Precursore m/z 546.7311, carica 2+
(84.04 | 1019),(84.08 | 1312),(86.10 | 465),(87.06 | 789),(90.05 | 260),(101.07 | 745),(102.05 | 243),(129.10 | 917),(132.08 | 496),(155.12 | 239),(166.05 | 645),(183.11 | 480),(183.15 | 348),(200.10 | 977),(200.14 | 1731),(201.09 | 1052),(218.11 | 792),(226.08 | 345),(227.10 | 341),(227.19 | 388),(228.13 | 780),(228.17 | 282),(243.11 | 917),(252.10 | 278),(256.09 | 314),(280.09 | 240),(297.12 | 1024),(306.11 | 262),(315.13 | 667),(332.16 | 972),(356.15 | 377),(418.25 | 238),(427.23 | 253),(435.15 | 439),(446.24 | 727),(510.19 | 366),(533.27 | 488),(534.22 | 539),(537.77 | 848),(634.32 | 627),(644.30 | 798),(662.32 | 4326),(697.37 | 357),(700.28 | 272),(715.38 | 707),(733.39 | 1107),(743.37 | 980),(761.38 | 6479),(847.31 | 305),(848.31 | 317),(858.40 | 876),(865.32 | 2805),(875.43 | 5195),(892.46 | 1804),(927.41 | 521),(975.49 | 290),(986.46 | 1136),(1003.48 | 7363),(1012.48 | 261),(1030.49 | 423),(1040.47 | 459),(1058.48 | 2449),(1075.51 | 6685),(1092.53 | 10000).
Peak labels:
  84.04 E-H2O immonium
  86.10 L/I immonium
  87.06 a1
  102.05 E immonium
  166.05 y1
  200.14 a2
  228.13 b2
  510.19 y4
  847.31 y7-H2O
  865.32 y7
  927.41 b8
Best hit: NLPEETNEM[+15.9949]
Estimated probability: 90%
Formula: C43H69N11O20S
Calculated monoisotopic mass: 1091.4441 Da
Intensity explained: 12%
Species: Homo sapiens
Order not fixed by the main ion series: N1-L2, P3-E5, T6-E8

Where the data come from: The sample originates from Homo sapiens. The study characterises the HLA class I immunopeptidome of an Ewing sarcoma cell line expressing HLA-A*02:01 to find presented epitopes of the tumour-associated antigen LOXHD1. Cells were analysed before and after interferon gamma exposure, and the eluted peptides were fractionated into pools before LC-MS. Recorded for this sample: run type: fraction series; strain: SK-N-MC expressing HLA-A*02:01; material: cells; health: Ewing sarcoma; treatment: untreated; extract: HLA class I peptides (bb7.2 immunoprecipitation); fraction: 3. Keep in mind that nobody digested this sample with a protease before measuring it. Instrument | Orbitrap Fusion.